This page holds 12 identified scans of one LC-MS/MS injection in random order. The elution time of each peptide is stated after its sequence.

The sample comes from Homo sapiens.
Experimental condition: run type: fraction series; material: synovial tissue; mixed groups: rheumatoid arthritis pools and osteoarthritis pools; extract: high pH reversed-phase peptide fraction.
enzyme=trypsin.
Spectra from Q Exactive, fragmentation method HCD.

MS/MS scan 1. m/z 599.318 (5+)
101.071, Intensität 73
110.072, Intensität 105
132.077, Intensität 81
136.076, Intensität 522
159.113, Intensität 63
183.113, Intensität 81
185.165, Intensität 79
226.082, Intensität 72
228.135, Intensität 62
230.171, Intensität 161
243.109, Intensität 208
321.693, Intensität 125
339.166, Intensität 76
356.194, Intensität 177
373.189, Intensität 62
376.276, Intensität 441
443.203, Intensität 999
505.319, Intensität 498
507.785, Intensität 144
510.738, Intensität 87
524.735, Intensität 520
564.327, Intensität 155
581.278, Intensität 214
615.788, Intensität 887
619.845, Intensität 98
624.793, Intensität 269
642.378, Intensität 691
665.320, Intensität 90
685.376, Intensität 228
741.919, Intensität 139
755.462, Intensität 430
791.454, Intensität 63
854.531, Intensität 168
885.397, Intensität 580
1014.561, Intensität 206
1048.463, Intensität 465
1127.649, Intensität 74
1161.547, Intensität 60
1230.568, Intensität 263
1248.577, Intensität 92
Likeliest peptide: [+229.1629]-M[+15.9949]PC[+57.0215]AEDYLSVVLNQLC[+57.0215]VLHEK[+229.1629]
Estimated probability: 90%
Ion assignments:
101.071, Intensität 73 = Imm-Q
110.072, Intensität 105 = Imm-H
132.077, Intensität 81 = ?
136.076, Intensität 522 = Imm-Y
159.113, Intensität 63 = ?
183.113, Intensität 81 = ?
185.165, Intensität 79 = ?
226.082, Intensität 72 = ?
228.135, Intensität 62 = internal LN
230.171, Intensität 161 = intact tag
243.109, Intensität 208 = internal NQ
321.693, Intensität 125 = y3^2
339.166, Intensität 76 = ?
356.194, Intensität 177 = internal LNQ
373.189, Intensität 62 = internal LC[+57.0215]V
376.276, Intensität 441 = y1
443.203, Intensität 999 = ?
505.319, Intensität 498 = y2
507.785, Intensität 144 = y6^2
510.738, Intensität 87 = ?
524.735, Intensität 520 = ?
564.327, Intensität 155 = y7^2
581.278, Intensität 214 = ?
615.788, Intensität 887 = ?
619.845, Intensität 98 = y8-17^2
624.793, Intensität 269 = ?
642.378, Intensität 691 = y3
665.320, Intensität 90 = ?
685.376, Intensität 228 = y9^2
741.919, Intensität 139 = y10^2
755.462, Intensität 430 = y4
791.454, Intensität 63 = y11^2
854.531, Intensität 168 = y5
885.397, Intensität 580 = b6-64
1014.561, Intensität 206 = y6
1048.463, Intensität 465 = b7-64
1127.649, Intensität 74 = y7
1161.547, Intensität 60 = b8-64
1230.568, Intensität 263 = ?
1248.577, Intensität 92 = b9-64
RT (min): 55.2

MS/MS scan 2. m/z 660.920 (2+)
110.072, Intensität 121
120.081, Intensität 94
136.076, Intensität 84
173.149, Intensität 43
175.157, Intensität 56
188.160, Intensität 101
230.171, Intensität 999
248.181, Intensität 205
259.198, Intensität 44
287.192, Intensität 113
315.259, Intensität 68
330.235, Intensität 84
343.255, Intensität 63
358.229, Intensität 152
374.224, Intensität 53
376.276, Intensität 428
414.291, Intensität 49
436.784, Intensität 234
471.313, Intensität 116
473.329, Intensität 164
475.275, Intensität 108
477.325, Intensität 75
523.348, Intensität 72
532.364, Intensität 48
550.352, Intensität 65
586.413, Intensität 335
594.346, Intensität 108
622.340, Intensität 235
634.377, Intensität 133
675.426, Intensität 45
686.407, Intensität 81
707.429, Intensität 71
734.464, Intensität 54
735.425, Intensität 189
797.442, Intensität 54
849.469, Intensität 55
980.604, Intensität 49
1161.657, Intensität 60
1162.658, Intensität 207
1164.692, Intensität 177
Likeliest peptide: [+229.1629]-GSTFLPLK[+229.1629]
Estimated probability: 99%
Ion assignments:
110.072, Intensität 121 = ?
120.081, Intensität 94 = Imm-F
136.076, Intensität 84 = ?
173.149, Intensität 43 = ?
175.157, Intensität 56 = ?
188.160, Intensität 101 = ?
230.171, Intensität 999 = intact tag
248.181, Intensität 205 = ?
259.198, Intensität 44 = a1
287.192, Intensität 113 = b1
315.259, Intensität 68 = ?
330.235, Intensität 84 = ?
343.255, Intensität 63 = ?
358.229, Intensität 152 = ?
374.224, Intensität 53 = b2
376.276, Intensität 428 = y1
414.291, Intensität 49 = ?
436.784, Intensität 234 = ?
471.313, Intensität 116 = ?
473.329, Intensität 164 = ?
475.275, Intensität 108 = b3
477.325, Intensität 75 = ?
523.348, Intensität 72 = ?
532.364, Intensität 48 = ?
550.352, Intensität 65 = ?
586.413, Intensität 335 = y3
594.346, Intensität 108 = a4
622.340, Intensität 235 = b4
634.377, Intensität 133 = ?
675.426, Intensität 45 = ?
686.407, Intensität 81 = ?
707.429, Intensität 71 = a5
734.464, Intensität 54 = ?
735.425, Intensität 189 = b5
797.442, Intensität 54 = ?
849.469, Intensität 55 = ?
980.604, Intensität 49 = ?
1161.657, Intensität 60 = ?
1162.658, Intensität 207 = ?
1164.692, Intensität 177 = ?
Probable co-eluting peptide: [+229.1629]-GAIYYFK[+229.1629], charge 2, m/z 660.39; its peaks: 358.229 -> b2, 471.313 -> b3, 523.348 -> y2, 634.377 -> b4, 686.407 -> y3, 797.442 -> b5, 849.469 -> y4
RT (min): 34.5

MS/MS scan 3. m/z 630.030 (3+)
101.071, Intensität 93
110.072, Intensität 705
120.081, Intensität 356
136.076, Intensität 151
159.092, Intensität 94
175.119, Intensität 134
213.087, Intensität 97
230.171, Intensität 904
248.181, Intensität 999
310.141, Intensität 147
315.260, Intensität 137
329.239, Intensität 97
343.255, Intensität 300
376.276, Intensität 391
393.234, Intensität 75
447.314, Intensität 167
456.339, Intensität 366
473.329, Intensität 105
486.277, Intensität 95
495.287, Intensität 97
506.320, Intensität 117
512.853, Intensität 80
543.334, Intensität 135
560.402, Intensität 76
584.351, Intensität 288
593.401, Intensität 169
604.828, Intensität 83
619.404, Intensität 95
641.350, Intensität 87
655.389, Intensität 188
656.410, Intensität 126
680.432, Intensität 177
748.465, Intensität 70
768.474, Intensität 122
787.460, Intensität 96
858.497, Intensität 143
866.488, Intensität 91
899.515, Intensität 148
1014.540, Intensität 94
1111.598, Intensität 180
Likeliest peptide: [+229.1629]-LLHSPPDMLAPLAQR
Estimated probability: 99%
Ion assignments:
101.071, Intensität 93 = Imm-Q
110.072, Intensität 705 = Imm-H
120.081, Intensität 356 = ?
136.076, Intensität 151 = ?
159.092, Intensität 94 = ?
175.119, Intensität 134 = y1
213.087, Intensität 97 = internal PD
230.171, Intensität 904 = intact tag
248.181, Intensität 999 = ?
310.141, Intensität 147 = internal PPD
315.260, Intensität 137 = a1
329.239, Intensität 97 = ?
343.255, Intensität 300 = b1
376.276, Intensität 391 = ?
393.234, Intensität 75 = ?
447.314, Intensität 167 = ?
456.339, Intensität 366 = b2
473.329, Intensität 105 = ?
486.277, Intensität 95 = b7-18^2
495.287, Intensität 97 = b7^2
506.320, Intensität 117 = ?
512.853, Intensität 80 = ?
543.334, Intensität 135 = ?
560.402, Intensität 76 = ?
584.351, Intensität 288 = y5
593.401, Intensität 169 = b3
604.828, Intensität 83 = y11^2
619.404, Intensität 95 = ?
641.350, Intensität 87 = ?
655.389, Intensität 188 = y6
656.410, Intensität 126 = ?
680.432, Intensität 177 = b4
748.465, Intensität 70 = ?
768.474, Intensität 122 = y7
787.460, Intensität 96 = ?
858.497, Intensität 143 = ?
866.488, Intensität 91 = ?
899.515, Intensität 148 = y8
1014.540, Intensität 94 = y9
1111.598, Intensität 180 = y10
RT (min): 40.0

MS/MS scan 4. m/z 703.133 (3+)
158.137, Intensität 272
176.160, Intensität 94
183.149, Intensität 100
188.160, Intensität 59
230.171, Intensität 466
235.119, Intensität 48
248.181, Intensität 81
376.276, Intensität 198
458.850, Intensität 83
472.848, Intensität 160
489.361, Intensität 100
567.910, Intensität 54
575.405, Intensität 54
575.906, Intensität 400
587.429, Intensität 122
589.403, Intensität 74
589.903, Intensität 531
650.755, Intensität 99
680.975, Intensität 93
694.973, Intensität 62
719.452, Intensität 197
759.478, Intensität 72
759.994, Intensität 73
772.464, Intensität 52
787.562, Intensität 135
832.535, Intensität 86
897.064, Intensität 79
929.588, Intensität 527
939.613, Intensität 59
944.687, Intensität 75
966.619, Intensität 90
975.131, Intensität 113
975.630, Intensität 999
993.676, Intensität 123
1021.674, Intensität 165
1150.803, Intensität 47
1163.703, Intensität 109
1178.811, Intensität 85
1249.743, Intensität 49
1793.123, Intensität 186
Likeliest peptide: [+229.1629]-K[+229.1629]K[+229.1629]PHPIETLK[+229.1629]
Estimated probability: 99%
Ion assignments:
158.137, Intensität 272 = ?
176.160, Intensität 94 = ?
183.149, Intensität 100 = ?
188.160, Intensität 59 = ?
230.171, Intensität 466 = intact tag
235.119, Intensität 48 = ?
248.181, Intensität 81 = ?
376.276, Intensität 198 = y1
458.850, Intensität 83 = ?
472.848, Intensität 160 = b2^2
489.361, Intensität 100 = y2
567.910, Intensität 54 = ?
575.405, Intensität 54 = ?
575.906, Intensität 400 = ?
587.429, Intensität 122 = b1
589.403, Intensität 74 = ?
589.903, Intensität 531 = b4^2
650.755, Intensität 99 = ?
680.975, Intensität 93 = ?
694.973, Intensität 62 = b6^2
719.452, Intensität 197 = y4
759.478, Intensität 72 = ?
759.994, Intensität 73 = ?
772.464, Intensität 52 = ?
787.562, Intensität 135 = ?
832.535, Intensität 86 = y5
897.064, Intensität 79 = ?
929.588, Intensität 527 = y6
939.613, Intensität 59 = ?
944.687, Intensität 75 = b2
966.619, Intensität 90 = ?
975.131, Intensität 113 = ?
975.630, Intensität 999 = ?
993.676, Intensität 123 = ?
1021.674, Intensität 165 = ?
1150.803, Intensität 47 = a4
1163.703, Intensität 109 = y8
1178.811, Intensität 85 = b4
1249.743, Intensität 49 = ?
1793.123, Intensität 186 = ?
RT (min): 17.8

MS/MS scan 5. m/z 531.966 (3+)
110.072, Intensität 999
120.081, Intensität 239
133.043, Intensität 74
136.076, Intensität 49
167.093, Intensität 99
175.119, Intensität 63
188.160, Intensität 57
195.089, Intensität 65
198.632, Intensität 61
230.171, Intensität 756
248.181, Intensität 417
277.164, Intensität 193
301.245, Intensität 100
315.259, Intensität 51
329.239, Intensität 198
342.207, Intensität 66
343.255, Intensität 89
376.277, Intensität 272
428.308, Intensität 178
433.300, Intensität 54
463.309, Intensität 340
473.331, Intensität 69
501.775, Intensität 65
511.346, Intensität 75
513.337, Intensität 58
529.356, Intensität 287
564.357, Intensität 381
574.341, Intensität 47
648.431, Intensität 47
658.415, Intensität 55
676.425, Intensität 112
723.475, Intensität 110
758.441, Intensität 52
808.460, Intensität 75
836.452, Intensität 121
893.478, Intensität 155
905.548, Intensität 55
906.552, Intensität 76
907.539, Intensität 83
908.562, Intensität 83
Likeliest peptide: [+229.1629]-VVTFC[+57.0215]GHTSK[+229.1629]
Estimated probability: 99%
Ion assignments:
110.072, Intensität 999 = Imm-H
120.081, Intensität 239 = Imm-F
133.043, Intensität 74 = Imm-C(cam)
136.076, Intensität 49 = ?
167.093, Intensität 99 = internal GH-28
175.119, Intensität 63 = ?
188.160, Intensität 57 = ?
195.089, Intensität 65 = internal GH
198.632, Intensität 61 = ?
230.171, Intensität 756 = intact tag
248.181, Intensität 417 = ?
277.164, Intensität 193 = ?
301.245, Intensität 100 = a1
315.259, Intensität 51 = ?
329.239, Intensität 198 = b1
342.207, Intensität 66 = y4-18^2
343.255, Intensität 89 = ?
376.277, Intensität 272 = y1
428.308, Intensität 178 = b2
433.300, Intensität 54 = ?
463.309, Intensität 340 = y2
473.331, Intensität 69 = ?
501.775, Intensität 65 = ?
511.346, Intensität 75 = b3-18
513.337, Intensität 58 = ?
529.356, Intensität 287 = b3
564.357, Intensität 381 = y3
574.341, Intensität 47 = ?
648.431, Intensität 47 = a4
658.415, Intensität 55 = b4-18
676.425, Intensität 112 = b4
723.475, Intensität 110 = ?
758.441, Intensität 52 = y5
808.460, Intensität 75 = a5
836.452, Intensität 121 = b5
893.478, Intensität 155 = b6
905.548, Intensität 55 = ?
906.552, Intensität 76 = ?
907.539, Intensität 83 = ?
908.562, Intensität 83 = ?
RT (min): 20.4

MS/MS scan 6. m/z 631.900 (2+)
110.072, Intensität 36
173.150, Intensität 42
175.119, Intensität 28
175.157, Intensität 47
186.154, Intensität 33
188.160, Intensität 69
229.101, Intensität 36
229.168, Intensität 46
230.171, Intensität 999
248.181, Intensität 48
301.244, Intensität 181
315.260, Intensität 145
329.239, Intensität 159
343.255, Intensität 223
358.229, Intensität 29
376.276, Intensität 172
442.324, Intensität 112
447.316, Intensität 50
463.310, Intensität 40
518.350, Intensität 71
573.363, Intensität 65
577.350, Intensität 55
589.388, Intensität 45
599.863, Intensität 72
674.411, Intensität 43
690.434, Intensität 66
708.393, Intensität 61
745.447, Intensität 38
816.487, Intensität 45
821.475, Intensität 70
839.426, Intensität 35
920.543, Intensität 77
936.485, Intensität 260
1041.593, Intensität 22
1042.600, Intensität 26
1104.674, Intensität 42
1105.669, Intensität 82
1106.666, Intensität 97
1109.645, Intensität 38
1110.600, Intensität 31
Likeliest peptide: [+229.1629]-IVMTAAAK[+229.1629]
Estimated probability: 99%
Ion assignments:
110.072, Intensität 36 = ?
173.150, Intensität 42 = ?
175.119, Intensität 28 = ?
175.157, Intensität 47 = ?
186.154, Intensität 33 = ?
188.160, Intensität 69 = ?
229.101, Intensität 36 = ?
229.168, Intensität 46 = ?
230.171, Intensität 999 = intact tag
248.181, Intensität 48 = ?
301.244, Intensität 181 = ?
315.260, Intensität 145 = a1
329.239, Intensität 159 = ?
343.255, Intensität 223 = b1
358.229, Intensität 29 = ?
376.276, Intensität 172 = y1
442.324, Intensität 112 = b2
447.316, Intensität 50 = y2
463.310, Intensität 40 = ?
518.350, Intensität 71 = y3
573.363, Intensität 65 = b3
577.350, Intensität 55 = ?
589.388, Intensität 45 = y4
599.863, Intensität 72 = ?
674.411, Intensität 43 = b4
690.434, Intensität 66 = y5
708.393, Intensität 61 = ?
745.447, Intensität 38 = b5
816.487, Intensität 45 = b6
821.475, Intensität 70 = y6
839.426, Intensität 35 = ?
920.543, Intensität 77 = y7
936.485, Intensität 260 = ?
1041.593, Intensität 22 = ?
1042.600, Intensität 26 = ?
1104.674, Intensität 42 = ?
1105.669, Intensität 82 = ?
1106.666, Intensität 97 = ?
1109.645, Intensität 38 = ?
1110.600, Intensität 31 = ?
RT (min): 23.8

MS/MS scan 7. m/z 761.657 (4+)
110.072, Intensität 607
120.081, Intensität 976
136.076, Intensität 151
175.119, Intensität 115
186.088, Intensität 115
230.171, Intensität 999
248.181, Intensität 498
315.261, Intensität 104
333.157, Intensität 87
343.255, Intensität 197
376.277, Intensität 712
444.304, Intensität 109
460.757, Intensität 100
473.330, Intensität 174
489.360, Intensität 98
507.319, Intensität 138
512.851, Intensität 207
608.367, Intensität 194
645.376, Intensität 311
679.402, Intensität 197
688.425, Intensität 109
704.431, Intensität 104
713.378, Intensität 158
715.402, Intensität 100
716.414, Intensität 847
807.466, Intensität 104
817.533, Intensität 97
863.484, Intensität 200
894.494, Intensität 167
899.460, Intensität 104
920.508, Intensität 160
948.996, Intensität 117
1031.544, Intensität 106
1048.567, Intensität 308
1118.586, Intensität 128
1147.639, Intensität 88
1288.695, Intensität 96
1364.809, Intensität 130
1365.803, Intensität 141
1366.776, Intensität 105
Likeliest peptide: [+229.1629]-TLGSGAFGQVVEATAHGLSHSQATMK[+229.1629]
Estimated probability: 98%
Ion assignments:
110.072, Intensität 607 = Imm-H
120.081, Intensität 976 = Imm-F
136.076, Intensität 151 = ?
175.119, Intensität 115 = ?
186.088, Intensität 115 = internal GQ
230.171, Intensität 999 = intact tag
248.181, Intensität 498 = ?
315.261, Intensität 104 = ?
333.157, Intensität 87 = internal FGQ
343.255, Intensität 197 = ?
376.277, Intensität 712 = y1
444.304, Intensität 109 = b2
460.757, Intensität 100 = ?
473.330, Intensität 174 = a3
489.360, Intensität 98 = ?
507.319, Intensität 138 = y2
512.851, Intensität 207 = ?
608.367, Intensität 194 = y3
645.376, Intensität 311 = b5
679.402, Intensität 197 = y4
688.425, Intensität 109 = a6
704.431, Intensität 104 = ?
713.378, Intensität 158 = y11^2
715.402, Intensität 100 = ?
716.414, Intensität 847 = b6
807.466, Intensität 104 = y5
817.533, Intensität 97 = ?
863.484, Intensität 200 = b7
894.494, Intensität 167 = y6
899.460, Intensität 104 = y15^2
920.508, Intensität 160 = b8
948.996, Intensität 117 = y16^2
1031.544, Intensität 106 = y7
1048.567, Intensität 308 = b9
1118.586, Intensität 128 = y8
1147.639, Intensität 88 = b10
1288.695, Intensität 96 = y10
1364.809, Intensität 130 = ?
1365.803, Intensität 141 = ?
1366.776, Intensität 105 = ?
RT (min): 43.5

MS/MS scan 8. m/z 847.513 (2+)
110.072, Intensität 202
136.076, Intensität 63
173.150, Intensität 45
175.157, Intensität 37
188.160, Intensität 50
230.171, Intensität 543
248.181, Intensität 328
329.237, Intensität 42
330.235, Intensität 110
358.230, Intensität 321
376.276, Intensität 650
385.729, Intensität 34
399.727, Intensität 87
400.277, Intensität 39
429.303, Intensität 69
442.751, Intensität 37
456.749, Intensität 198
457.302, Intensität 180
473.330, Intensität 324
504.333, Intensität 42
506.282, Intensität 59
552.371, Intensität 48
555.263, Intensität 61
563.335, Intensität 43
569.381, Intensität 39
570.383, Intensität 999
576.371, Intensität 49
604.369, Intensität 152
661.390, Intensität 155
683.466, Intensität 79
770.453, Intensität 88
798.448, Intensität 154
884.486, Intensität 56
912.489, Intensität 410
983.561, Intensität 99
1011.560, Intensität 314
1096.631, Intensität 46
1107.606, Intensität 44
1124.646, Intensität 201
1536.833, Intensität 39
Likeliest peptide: [+229.1629]-QVFGHNVIPPK[+229.1629]
Estimated probability: 99%
Ion assignments:
110.072, Intensität 202 = Imm-H
136.076, Intensität 63 = ?
173.150, Intensität 45 = ?
175.157, Intensität 37 = ?
188.160, Intensität 50 = ?
230.171, Intensität 543 = intact tag
248.181, Intensität 328 = ?
329.237, Intensität 42 = ?
330.235, Intensität 110 = a1
358.230, Intensität 321 = b1
376.276, Intensität 650 = y1
385.729, Intensität 34 = ?
399.727, Intensität 87 = b5^2
400.277, Intensität 39 = ?
429.303, Intensität 69 = a2
442.751, Intensität 37 = ?
456.749, Intensität 198 = b6^2
457.302, Intensität 180 = b2
473.330, Intensität 324 = y2
504.333, Intensität 42 = ?
506.282, Intensität 59 = b7^2
552.371, Intensität 48 = y3-18
555.263, Intensität 61 = ?
563.335, Intensität 43 = ?
569.381, Intensität 39 = ?
570.383, Intensität 999 = y3
576.371, Intensität 49 = a3
604.369, Intensität 152 = b3
661.390, Intensität 155 = b4
683.466, Intensität 79 = y4
770.453, Intensität 88 = a5
798.448, Intensität 154 = b5
884.486, Intensität 56 = ?
912.489, Intensität 410 = b6
983.561, Intensität 99 = a7
1011.560, Intensität 314 = b7
1096.631, Intensität 46 = ?
1107.606, Intensität 44 = ?
1124.646, Intensität 201 = b8
1536.833, Intensität 39 = ?
RT (min): 27.2

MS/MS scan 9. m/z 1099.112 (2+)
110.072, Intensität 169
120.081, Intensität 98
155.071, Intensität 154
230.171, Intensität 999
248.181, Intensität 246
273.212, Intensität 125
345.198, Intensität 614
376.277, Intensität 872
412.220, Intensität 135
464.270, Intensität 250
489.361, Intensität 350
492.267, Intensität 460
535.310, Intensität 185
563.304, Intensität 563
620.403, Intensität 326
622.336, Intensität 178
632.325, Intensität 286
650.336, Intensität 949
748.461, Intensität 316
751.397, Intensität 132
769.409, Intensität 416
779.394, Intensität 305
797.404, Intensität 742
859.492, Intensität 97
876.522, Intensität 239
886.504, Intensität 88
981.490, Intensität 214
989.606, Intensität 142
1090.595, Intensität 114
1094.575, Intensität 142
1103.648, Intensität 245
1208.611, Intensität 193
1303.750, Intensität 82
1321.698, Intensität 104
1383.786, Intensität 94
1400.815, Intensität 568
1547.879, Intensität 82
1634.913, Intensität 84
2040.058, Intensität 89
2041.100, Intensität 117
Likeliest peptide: [+229.1629]-DFASFPSINLQQMLK[+229.1629]
Estimated probability: 99%
Ion assignments:
110.072, Intensität 169 = ?
120.081, Intensität 98 = Imm-F
155.071, Intensität 154 = ?
230.171, Intensität 999 = intact tag
248.181, Intensität 246 = ?
273.212, Intensität 125 = ?
345.198, Intensität 614 = b1
376.277, Intensität 872 = y1
412.220, Intensität 135 = internal PSIN
464.270, Intensität 250 = a2
489.361, Intensität 350 = y2
492.267, Intensität 460 = b2
535.310, Intensität 185 = a3
563.304, Intensität 563 = b3
620.403, Intensität 326 = y3
622.336, Intensität 178 = a4
632.325, Intensität 286 = b4-18
650.336, Intensität 949 = b4
748.461, Intensität 316 = y4
751.397, Intensität 132 = ?
769.409, Intensität 416 = a5
779.394, Intensität 305 = b5-18
797.404, Intensität 742 = b5
859.492, Intensität 97 = y5-17
876.522, Intensität 239 = y5
886.504, Intensität 88 = ?
981.490, Intensität 214 = b7
989.606, Intensität 142 = y6
1090.595, Intensität 114 = prec-17^2
1094.575, Intensität 142 = b8
1103.648, Intensität 245 = y7
1208.611, Intensität 193 = b9
1303.750, Intensität 82 = ?
1321.698, Intensität 104 = b10
1383.786, Intensität 94 = y10-17
1400.815, Intensität 568 = y10
1547.879, Intensität 82 = y11
1634.913, Intensität 84 = y12
2040.058, Intensität 89 = ?
2041.100, Intensität 117 = ?
RT (min): 55.1

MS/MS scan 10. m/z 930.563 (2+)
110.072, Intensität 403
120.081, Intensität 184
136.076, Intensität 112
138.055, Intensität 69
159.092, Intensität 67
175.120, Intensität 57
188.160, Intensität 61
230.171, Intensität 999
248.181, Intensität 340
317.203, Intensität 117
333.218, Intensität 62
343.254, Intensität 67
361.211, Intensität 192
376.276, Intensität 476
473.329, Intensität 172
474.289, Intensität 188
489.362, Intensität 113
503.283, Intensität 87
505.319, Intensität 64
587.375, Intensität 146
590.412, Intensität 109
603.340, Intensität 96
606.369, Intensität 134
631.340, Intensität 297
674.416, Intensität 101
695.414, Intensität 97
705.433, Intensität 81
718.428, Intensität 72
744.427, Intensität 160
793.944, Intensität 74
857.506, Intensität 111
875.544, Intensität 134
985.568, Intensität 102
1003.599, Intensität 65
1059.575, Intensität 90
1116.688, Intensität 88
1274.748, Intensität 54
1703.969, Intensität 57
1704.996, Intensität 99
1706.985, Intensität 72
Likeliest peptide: [+229.1629]-SWQILQGLVTEK[+229.1629]
Estimated probability: 90%
Ion assignments:
110.072, Intensität 403 = ?
120.081, Intensität 184 = ?
136.076, Intensität 112 = ?
138.055, Intensität 69 = ?
159.092, Intensität 67 = Imm-W
175.120, Intensität 57 = ?
188.160, Intensität 61 = ?
230.171, Intensität 999 = intact tag
248.181, Intensität 340 = ?
317.203, Intensität 117 = b1
333.218, Intensität 62 = ?
343.254, Intensität 67 = ?
361.211, Intensität 192 = ?
376.276, Intensität 476 = y1
473.329, Intensität 172 = ?
474.289, Intensität 188 = ?
489.362, Intensität 113 = ?
503.283, Intensität 87 = b2
505.319, Intensität 64 = y2
587.375, Intensität 146 = ?
590.412, Intensität 109 = ?
603.340, Intensität 96 = a3
606.369, Intensität 134 = y3
631.340, Intensität 297 = b3
674.416, Intensität 101 = ?
695.414, Intensität 97 = ?
705.433, Intensität 81 = y4
718.428, Intensität 72 = ?
744.427, Intensität 160 = b4
793.944, Intensität 74 = ?
857.506, Intensität 111 = b5
875.544, Intensität 134 = y6
985.568, Intensität 102 = b6
1003.599, Intensität 65 = y7
1059.575, Intensität 90 = ?
1116.688, Intensität 88 = y8
1274.748, Intensität 54 = ?
1703.969, Intensität 57 = ?
1704.996, Intensität 99 = ?
1706.985, Intensität 72 = ?
RT (min): 50.8

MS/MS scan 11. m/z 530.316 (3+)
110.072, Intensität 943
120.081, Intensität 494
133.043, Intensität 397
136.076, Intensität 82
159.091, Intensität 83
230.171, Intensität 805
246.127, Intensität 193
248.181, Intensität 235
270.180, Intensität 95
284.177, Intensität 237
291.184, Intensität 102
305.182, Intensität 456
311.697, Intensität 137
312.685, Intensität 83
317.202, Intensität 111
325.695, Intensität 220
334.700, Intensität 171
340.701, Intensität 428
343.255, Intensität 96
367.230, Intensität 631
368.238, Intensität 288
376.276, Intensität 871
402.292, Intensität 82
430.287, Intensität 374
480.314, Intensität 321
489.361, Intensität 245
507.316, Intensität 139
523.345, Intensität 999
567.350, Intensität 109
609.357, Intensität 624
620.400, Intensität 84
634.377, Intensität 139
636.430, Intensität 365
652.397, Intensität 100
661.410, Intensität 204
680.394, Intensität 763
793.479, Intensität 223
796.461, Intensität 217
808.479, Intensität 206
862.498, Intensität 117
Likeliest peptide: [+229.1629]-HLEALC[+57.0215]LFK[+229.1629]
Estimated probability: 99%
Ion assignments:
110.072, Intensität 943 = Imm-H
120.081, Intensität 494 = Imm-F
133.043, Intensität 397 = Imm-C(cam)
136.076, Intensität 82 = ?
159.091, Intensität 83 = ?
230.171, Intensität 805 = intact tag
246.127, Intensität 193 = ?
248.181, Intensität 235 = ?
270.180, Intensität 95 = ?
284.177, Intensität 237 = ?
291.184, Intensität 102 = ?
305.182, Intensität 456 = b3^2
311.697, Intensität 137 = ?
312.685, Intensität 83 = ?
317.202, Intensität 111 = ?
325.695, Intensität 220 = ?
334.700, Intensität 171 = ?
340.701, Intensität 428 = b4^2
343.255, Intensität 96 = ?
367.230, Intensität 631 = b1
368.238, Intensität 288 = ?
376.276, Intensität 871 = y1
402.292, Intensität 82 = ?
430.287, Intensität 374 = ?
480.314, Intensität 321 = b2
489.361, Intensität 245 = ?
507.316, Intensität 139 = ?
523.345, Intensität 999 = y2
567.350, Intensität 109 = ?
609.357, Intensität 624 = b3
620.400, Intensität 84 = ?
634.377, Intensität 139 = ?
636.430, Intensität 365 = y3
652.397, Intensität 100 = a4
661.410, Intensität 204 = ?
680.394, Intensität 763 = b4
793.479, Intensität 223 = b5
796.461, Intensität 217 = y4
808.479, Intensität 206 = ?
862.498, Intensität 117 = ?
RT (min): 41.2

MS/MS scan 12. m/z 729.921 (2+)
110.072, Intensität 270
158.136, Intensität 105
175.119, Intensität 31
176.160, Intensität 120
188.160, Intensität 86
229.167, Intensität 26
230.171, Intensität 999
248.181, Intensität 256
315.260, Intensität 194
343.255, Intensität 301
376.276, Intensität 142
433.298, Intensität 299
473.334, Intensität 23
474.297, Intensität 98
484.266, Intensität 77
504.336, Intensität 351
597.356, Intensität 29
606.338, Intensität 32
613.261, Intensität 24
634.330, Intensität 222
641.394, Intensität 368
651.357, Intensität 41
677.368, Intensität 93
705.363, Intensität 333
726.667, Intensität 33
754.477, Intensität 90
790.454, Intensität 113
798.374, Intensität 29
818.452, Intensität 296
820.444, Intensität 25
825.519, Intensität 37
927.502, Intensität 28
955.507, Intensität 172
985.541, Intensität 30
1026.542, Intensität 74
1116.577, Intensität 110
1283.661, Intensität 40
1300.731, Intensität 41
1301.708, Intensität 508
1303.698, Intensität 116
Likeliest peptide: [+229.1629]-IMC[+57.0215]AIHAGK[+229.1629]
Estimated probability: 99%
Ion assignments:
110.072, Intensität 270 = Imm-H
158.136, Intensität 105 = ?
175.119, Intensität 31 = ?
176.160, Intensität 120 = ?
188.160, Intensität 86 = ?
229.167, Intensität 26 = ?
230.171, Intensität 999 = intact tag
248.181, Intensität 256 = ?
315.260, Intensität 194 = a1
343.255, Intensität 301 = b1
376.276, Intensität 142 = y1
433.298, Intensität 299 = y2
473.334, Intensität 23 = ?
474.297, Intensität 98 = b2
484.266, Intensität 77 = ?
504.336, Intensität 351 = y3
597.356, Intensität 29 = ?
606.338, Intensität 32 = a3
613.261, Intensität 24 = ?
634.330, Intensität 222 = b3
641.394, Intensität 368 = y4
651.357, Intensität 41 = ?
677.368, Intensität 93 = a4
705.363, Intensität 333 = b4
726.667, Intensität 33 = ?
754.477, Intensität 90 = y5
790.454, Intensität 113 = a5
798.374, Intensität 29 = ?
818.452, Intensität 296 = b5
820.444, Intensität 25 = ?
825.519, Intensität 37 = y6
927.502, Intensität 28 = ?
955.507, Intensität 172 = b6
985.541, Intensität 30 = y7
1026.542, Intensität 74 = b7
1116.577, Intensität 110 = y8
1283.661, Intensität 40 = ?
1300.731, Intensität 41 = ?
1301.708, Intensität 508 = ?
1303.698, Intensität 116 = ?
RT (min): 23.8